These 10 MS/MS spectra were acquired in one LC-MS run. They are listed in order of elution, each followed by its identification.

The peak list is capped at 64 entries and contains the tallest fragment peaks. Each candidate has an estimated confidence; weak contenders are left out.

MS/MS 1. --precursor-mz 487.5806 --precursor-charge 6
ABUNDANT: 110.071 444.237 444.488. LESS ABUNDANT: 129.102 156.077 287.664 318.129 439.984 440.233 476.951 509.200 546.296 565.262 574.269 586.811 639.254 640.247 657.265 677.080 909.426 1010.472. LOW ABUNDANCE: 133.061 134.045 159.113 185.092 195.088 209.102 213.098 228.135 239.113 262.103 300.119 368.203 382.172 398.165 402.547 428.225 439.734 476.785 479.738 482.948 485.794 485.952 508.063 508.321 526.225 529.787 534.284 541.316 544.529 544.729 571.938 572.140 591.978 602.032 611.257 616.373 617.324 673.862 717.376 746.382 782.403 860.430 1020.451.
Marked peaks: 110.071 (Imm-H); 574.269 (b9++); 565.262 (b9-H2O++); 156.077 (y1); 586.811 (y10++); 213.098 (y2); 195.088 (y2-H2O); 428.225 (y4); 239.113 (b2); 368.203 (internal PRN); 529.787 (y9++); 591.978 (y15+++)
Ranked matches: {"HTMRYKSQDPRNPHNDRFVLSKGH": "90%"}
Theoretical neutral mass: 2919.4423 Da; Order taken from the database: H1-T2, M3-D9, P10-H14, D16-L20, S21-K22

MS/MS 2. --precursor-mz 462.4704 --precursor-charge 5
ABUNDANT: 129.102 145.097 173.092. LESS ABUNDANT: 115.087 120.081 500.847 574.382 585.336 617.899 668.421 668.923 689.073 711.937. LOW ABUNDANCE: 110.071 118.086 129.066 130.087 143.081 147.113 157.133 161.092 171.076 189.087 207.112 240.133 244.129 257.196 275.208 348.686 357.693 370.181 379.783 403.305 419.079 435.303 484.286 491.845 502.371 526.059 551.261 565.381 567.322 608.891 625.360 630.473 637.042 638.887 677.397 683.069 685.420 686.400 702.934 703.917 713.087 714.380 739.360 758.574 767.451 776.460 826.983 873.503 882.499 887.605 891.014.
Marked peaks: 145.097 (a2); 173.092 (b2); 129.102 (y1-H2O); 711.937 (y12++); 617.899 (y10++); 120.081 (Imm-F); 500.847 (y8++); 574.382 (y9++); 668.923 (y11++ M+1); 668.421 (y11++); 689.073 (y18+++); 115.087 (internal AA-CO); 275.208 (y2); 147.113 (y1); 143.081 (internal AA); 702.934 (y12-H2O++); 887.605 (y7); 891.014 (y15++); 776.460 (y13++); 637.042 (y16+++); 502.371 (y4); 882.499 (y15-NH3++); 129.066 (internal AG); 171.076 (internal ST-H2O); 435.303 (y7-H2O++); 244.129 (b3); 161.092 (internal ST-CO); 826.983 (y14++); 608.891 (y10-H2O++); 257.196 (y2-H2O); 565.381 (y9-H2O++); 189.087 (internal ST); 130.087 (y1-NH3); 767.451 (y13-H2O++); 403.305 (y3); 379.783 (y6++); 491.845 (y8-H2O++)
Ranked matches: {"TAAGVKQTESTSFLEKKVKKK": "99%"}
Theoretical neutral mass: 2307.3162 Da; Order taken from the database: T1-A2, G4-V5

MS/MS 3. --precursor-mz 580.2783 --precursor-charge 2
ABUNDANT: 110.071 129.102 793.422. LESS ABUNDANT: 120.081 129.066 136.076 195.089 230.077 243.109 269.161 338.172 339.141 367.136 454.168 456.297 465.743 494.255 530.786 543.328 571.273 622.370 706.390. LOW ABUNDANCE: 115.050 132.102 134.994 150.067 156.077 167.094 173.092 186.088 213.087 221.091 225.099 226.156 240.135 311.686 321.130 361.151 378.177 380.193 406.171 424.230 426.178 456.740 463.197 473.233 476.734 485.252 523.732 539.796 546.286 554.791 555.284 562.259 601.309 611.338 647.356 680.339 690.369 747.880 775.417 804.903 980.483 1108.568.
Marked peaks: 793.422 (y7); 110.071 (Imm-H); 706.390 (y6); 571.273 (precursor-H2O++); 339.141 (a4); 543.328 (y5); 136.076 (Imm-Y); 367.136 (b4); 195.089 (internal GH); 465.743 (y8++); 456.297 (y4); 230.077 (b3); 494.255 (y9++); 454.168 (b5); 167.094 (internal GH-CO); 456.740 (y8-H2O++); 132.102 (y1); 485.252 (y9-H2O++); 775.417 (y7-H2O); 225.099 (internal HS)
Ranked matches: {"GDGHSYSPRAI": "99%"}
Theoretical neutral mass: 1158.5418 Da; Order taken from the database: G1-D2, P8-A10

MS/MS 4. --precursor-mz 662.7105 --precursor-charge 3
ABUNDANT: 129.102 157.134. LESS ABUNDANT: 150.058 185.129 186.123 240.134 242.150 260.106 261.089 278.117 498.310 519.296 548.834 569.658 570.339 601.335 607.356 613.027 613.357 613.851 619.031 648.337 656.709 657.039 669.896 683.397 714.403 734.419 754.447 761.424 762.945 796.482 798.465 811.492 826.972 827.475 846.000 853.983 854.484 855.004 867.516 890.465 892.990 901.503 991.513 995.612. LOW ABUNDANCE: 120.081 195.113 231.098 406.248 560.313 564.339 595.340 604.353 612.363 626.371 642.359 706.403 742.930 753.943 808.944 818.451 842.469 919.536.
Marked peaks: 157.134 (a2); 901.503 (y16++); 613.357 (b12++); 855.004 (b16++); 498.310 (b10++); 260.106 (y2-H2O); 867.516 (b9); 798.465 (b15++); 734.419 (b14++); 657.039 (precursor-NH3+++); 261.089 (y2-NH3); 991.513 (y8); 278.117 (y2); 185.129 (b2); 995.612 (b10); 846.000 (b16-H2O++); 548.834 (b11++); 761.424 (y6); 242.150 (b3); 648.337 (y5); 186.123 (internal GK); 669.896 (b13++); 890.465 (y7); 601.335 (y16+++); 656.709 (precursor-H2O+++); 892.990 (y16-NH3++); 519.296 (y4); 796.482 (b8); 150.058 (y1); 808.944 (y14++); 231.098 (internal TE); 560.313 (y9++); 604.353 (b12-H2O++)
Ranked matches: {"AIGKARQAAKTEIEKLQM": "99%"}
Theoretical neutral mass: 1985.1092 Da; Order taken from the database: A1-I2, A5-A8

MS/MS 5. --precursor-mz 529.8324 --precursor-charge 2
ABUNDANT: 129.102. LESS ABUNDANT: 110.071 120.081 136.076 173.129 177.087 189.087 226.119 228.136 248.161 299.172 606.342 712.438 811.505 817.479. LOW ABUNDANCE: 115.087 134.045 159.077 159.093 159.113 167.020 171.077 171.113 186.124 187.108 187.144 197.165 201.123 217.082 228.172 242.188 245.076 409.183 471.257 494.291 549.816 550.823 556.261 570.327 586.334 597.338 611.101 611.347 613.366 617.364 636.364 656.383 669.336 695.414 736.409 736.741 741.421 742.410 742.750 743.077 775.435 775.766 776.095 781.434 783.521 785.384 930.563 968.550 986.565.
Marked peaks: 817.479 (y8); 811.505 (b8); 712.438 (b7); 248.161 (y2); 930.563 (y9); 613.366 (b6); 617.364 (y6); 695.414 (b7-NH3); 242.188 (b2)
Ranked matches: {"KISIGNVVKT": "99%"}
Theoretical neutral mass: 1057.6495 Da; Order taken from the database: S3-I4, G5-N6, K9-T10

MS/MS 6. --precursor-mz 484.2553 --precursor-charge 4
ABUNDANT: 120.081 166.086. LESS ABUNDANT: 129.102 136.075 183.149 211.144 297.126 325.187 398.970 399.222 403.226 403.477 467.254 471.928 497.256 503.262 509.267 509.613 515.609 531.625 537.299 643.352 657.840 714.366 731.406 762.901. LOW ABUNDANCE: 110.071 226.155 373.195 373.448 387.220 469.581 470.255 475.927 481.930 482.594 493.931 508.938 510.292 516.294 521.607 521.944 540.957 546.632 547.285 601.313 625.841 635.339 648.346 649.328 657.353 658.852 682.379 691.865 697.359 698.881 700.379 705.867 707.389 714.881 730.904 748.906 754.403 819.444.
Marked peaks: 166.086 (y1); 120.081 (Imm-F); 183.149 (a2); 211.144 (b2); 325.187 (b3); 762.901 (b13++); 297.126 (y2); 546.632 (b14+++); 508.938 (b13+++); 648.346 (b11++); 819.444 (b14++); 226.155 (internal PK)
Ranked matches: {"PLNPKANREKM[+15.9949]TQIMF": "90%"}
Theoretical neutral mass: 1932.9914 Da; Order taken from the database: P1-L2, P4-M11, T12-Q13

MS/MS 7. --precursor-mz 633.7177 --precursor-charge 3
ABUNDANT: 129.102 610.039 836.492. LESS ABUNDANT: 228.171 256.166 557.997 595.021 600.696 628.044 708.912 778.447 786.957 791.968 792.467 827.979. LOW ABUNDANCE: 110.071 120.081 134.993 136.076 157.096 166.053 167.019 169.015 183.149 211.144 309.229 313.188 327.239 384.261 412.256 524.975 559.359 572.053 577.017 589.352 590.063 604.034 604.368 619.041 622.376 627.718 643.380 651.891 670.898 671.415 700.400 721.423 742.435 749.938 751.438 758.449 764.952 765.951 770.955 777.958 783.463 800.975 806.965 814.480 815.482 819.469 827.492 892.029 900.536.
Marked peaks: 129.102 (internal VG-CO); 836.492 (y16++); 827.979 (y16-NH3++); 786.957 (y15++); 628.044 (precursor-NH3+++); 600.696 (y17+++); 778.447 (y15-NH3++); 228.171 (b2); 557.997 (y16+++); 256.166 (internal VGV); 708.912 (y13++); 327.239 (b3); 627.718 (precursor-H2O+++); 700.400 (y13-NH3++); 758.449 (y14++); 670.898 (b13++); 559.359 (y5); 651.891 (y12++); 900.536 (y17++); 827.492 (b16++); 120.081 (Imm-F); 524.975 (y15+++); 749.938 (y14-NH3++); 643.380 (y12-NH3++); 309.229 (b3-H2O); 384.261 (b4); 892.029 (y17-NH3++); 211.144 (b2-NH3); 777.958 (y15-H2O++); 157.096 (internal VG)
Ranked matches: {"VKVGVNGFGRIGRLVTRA": "90%"}
Theoretical neutral mass: 1898.1326 Da; Order taken from the database: G7-R13, L14-T16, R17-A18

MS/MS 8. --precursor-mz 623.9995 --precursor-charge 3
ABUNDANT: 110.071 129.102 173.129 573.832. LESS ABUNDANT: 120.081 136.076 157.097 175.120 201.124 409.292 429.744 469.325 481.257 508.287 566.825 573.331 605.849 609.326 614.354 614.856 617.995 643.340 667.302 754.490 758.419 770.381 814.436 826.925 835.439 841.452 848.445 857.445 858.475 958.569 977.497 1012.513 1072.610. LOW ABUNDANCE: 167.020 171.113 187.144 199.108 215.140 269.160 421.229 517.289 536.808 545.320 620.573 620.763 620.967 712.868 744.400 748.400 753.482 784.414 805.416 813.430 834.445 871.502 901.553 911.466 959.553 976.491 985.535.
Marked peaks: 173.129 (a2); 826.925 (y13-NH3++); 136.076 (Imm-Y); 175.120 (y1); 201.124 (b2); 617.995 (precursor-H2O+++); 858.475 (y7); 1012.513 (b8); 841.452 (y7-NH3); 770.381 (y12-NH3++); 429.744 (y7++); 643.340 (y10++); 835.439 (y13++); 848.445 (b14++); 748.400 (b6); 911.466 (b7); 421.229 (y7-NH3++); 744.400 (y6-NH3); 712.868 (y11-NH3++)
Ranked matches: {"SILDRYYTPTISRER": "90%"}
Theoretical neutral mass: 1868.9745 Da; Order taken from the database: S1-I2, L3-R5, P9-E14

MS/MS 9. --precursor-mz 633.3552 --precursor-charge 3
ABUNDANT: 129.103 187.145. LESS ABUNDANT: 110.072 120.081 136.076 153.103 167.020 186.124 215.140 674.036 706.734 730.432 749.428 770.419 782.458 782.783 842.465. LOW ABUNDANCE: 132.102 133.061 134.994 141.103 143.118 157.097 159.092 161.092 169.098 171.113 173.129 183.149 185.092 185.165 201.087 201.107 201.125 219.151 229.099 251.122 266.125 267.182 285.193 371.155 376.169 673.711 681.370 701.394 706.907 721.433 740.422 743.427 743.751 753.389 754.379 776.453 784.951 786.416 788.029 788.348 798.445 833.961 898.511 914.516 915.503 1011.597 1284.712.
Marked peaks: 187.145 (a2); 770.419 (y7); 842.465 (y15++); 215.140 (b2); 898.511 (y8); 784.951 (y14++); 159.092 (Imm-W); 706.907 (y12++); 1284.712 (y11); 1011.597 (y9); 285.193 (internal GVK); 201.087 (y2-H2O); 753.389 (y7-NH3); 681.370 (internal PRLGQE); 776.453 (b14++)
Ranked matches: {"TLDGVKSWLKPRLGQEA": "99%"}
Theoretical neutral mass: 1897.0421 Da; Order taken from the database: T1-L2, G4-V5, S7-W8, P11-G14, Q15-A17

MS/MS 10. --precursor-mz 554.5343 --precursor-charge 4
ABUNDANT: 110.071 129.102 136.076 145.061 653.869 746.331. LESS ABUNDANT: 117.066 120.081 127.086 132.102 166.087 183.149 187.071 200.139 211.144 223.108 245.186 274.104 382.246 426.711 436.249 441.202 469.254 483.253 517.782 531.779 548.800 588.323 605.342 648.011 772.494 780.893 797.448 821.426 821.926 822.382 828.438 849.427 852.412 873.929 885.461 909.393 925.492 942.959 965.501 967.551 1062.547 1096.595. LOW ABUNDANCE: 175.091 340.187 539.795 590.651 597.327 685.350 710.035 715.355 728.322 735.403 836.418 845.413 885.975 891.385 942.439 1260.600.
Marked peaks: 110.071 (Imm-H); 136.076 (Imm-Y); 746.331 (b8); 653.869 (y11++); 145.061 (b2); 909.393 (b9); 117.066 (a2); 605.342 (y10++); 548.800 (y9++); 183.149 (internal PL-CO); 1096.595 (y9); 245.186 (y2); 436.249 (y11+++); 821.926 (y14++ M+1); 821.426 (y14++); 967.551 (y8); 274.104 (b3); 187.071 (internal GE); 382.246 (y3); 211.144 (internal PL); 648.011 (y17+++); 797.448 (y6); 132.102 (y1); 200.139 (internal AK); 539.795 (y9-H2O++); 710.035 (y19+++); 590.651 (y15+++); 735.403 (y12++); 340.187 (internal PLE); 728.322 (b8-H2O); 891.385 (b9-H2O)
Ranked matches: {"SGETAKGDYPLEAVRMQHLI": "99%"}
Theoretical neutral mass: 2214.1103 Da; Order taken from the database: T4-A5, G7-D8, A13-V14, R15-Q17

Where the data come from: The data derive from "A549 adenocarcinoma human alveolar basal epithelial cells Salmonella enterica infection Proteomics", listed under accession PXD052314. Species in the dataset: Escherichia coli and Homo sapiens. A549 cells infected with Salmonella enterica; MAPP proteasome-peptide isolation, proteasome pull-down and whole-cell extract; trypsin digestion for shotgun; label-free LC-MS/MS on Orbitrap Exploris 480. Experimental condition: strain: A549; material: cells. The workflow contained no protease digestion step. Setup: Orbitrap Exploris 480, HCD.